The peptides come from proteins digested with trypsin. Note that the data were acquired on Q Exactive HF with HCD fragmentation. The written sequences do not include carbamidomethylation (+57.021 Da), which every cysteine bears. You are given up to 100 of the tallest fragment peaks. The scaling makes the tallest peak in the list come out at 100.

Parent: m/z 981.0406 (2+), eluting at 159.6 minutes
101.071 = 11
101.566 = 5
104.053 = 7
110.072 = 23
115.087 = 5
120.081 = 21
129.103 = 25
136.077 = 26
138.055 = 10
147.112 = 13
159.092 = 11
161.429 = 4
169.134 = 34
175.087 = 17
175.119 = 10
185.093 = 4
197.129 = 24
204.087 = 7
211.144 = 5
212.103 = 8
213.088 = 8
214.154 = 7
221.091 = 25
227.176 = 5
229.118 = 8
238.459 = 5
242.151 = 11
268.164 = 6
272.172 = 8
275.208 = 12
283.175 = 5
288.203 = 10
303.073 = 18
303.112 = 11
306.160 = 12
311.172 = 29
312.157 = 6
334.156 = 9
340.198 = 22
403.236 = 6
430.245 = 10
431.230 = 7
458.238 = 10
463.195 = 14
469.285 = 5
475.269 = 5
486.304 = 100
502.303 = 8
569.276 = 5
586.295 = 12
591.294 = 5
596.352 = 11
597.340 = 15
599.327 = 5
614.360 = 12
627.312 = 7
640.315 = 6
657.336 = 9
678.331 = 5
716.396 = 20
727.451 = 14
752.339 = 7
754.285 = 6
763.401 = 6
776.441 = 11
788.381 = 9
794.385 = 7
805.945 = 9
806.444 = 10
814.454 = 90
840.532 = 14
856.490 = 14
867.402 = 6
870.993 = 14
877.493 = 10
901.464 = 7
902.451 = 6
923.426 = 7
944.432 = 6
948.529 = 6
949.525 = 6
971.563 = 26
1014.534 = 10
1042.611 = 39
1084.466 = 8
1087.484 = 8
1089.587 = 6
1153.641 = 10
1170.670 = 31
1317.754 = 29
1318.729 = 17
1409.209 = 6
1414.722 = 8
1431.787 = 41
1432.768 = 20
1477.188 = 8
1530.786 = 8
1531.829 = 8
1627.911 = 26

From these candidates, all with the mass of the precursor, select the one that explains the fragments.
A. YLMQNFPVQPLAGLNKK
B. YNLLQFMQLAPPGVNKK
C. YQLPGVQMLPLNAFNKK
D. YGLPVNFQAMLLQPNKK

Option D: YGLPVNFQAMLLQPNKK. In terms of matched b and y ions, the counts are 3 for A, 2 for B, 2 for C and 17 for D.

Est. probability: 0.99
Assigned peaks: 486.304 (y4), 814.454 (y14++), 1431.787 (y12), 1042.611 (y9), 169.134 (int PV-CO), 1170.670 (y10), 1317.754 (y11), 311.172 (int PVN), 971.563 (y8), 136.077 (Imm-Y), 1627.911 (y14), 221.091 (b2), 129.103 (y1-H2O), 197.129 (int PV), 340.198 (int PNK), 120.081 (Imm-F), 716.396 (y12++), 597.340 (y5-NH3), 727.451 (y6), 870.993 (y15++), 840.532 (y7), 147.112 (y1), 586.295 (int PVNFQ), 275.208 (y2), 614.360 (y5), 101.071 (Imm-Q), 242.151 (int LQ), 806.444 (y14-NH3++ isotope), 1153.641 (y10-NH3), 458.238 (int PVNF), 657.336 (int PVNFQA), 805.945 (y14-NH3++), 212.103 (int PN), 627.312 (b6-NH3), 431.230 (b4), 901.464 (b8-H2O), 214.154 (int LQ-CO), 104.053 (Imm-M), 403.236 (a4), 268.164 (int GLP), 902.451 (b8-NH3), 211.144 (int LP), 469.285 (y4-NH3), 227.176 (int LL)